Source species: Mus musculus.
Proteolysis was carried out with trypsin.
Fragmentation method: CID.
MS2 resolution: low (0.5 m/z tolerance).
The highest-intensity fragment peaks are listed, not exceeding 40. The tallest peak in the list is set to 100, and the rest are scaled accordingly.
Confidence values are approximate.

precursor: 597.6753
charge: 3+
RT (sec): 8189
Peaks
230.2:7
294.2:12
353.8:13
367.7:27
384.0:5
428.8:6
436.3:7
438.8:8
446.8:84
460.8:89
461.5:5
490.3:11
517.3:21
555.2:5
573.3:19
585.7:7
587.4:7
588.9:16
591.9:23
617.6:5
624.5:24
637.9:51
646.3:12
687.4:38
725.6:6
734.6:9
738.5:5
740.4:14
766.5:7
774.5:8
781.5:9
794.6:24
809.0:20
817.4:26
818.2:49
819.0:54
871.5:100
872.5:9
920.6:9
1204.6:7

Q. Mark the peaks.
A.
- 294.2: b1^2
- 367.7: b2^2
- 436.3: y7^2
- 460.8: b3^2
- 517.3: y4
- 573.3: b5^2
- 587.4: b1
- 591.9: precursor-H2O^3
- 637.9: b6^2
- 646.3: y5
- 687.4: b7^2
- 734.6: b2
- 774.5: y6
- 809.0: b9^2
- 871.5: y7
- 872.5: y7 isotope
- 920.6: b3
- 1204.6: y9

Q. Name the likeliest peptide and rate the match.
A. [TMT6plex]-K[TMT6plex]FWPQEVWGR
Posterior probability: 99%
Other contenders: nothing close

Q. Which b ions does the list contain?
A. b1, b2, b3, b5, b6, b7 and b9.

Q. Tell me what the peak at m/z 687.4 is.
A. Peak at m/z 687.4, assigned b7^2: the first 7 residues (KFWPQEV), charge 2+.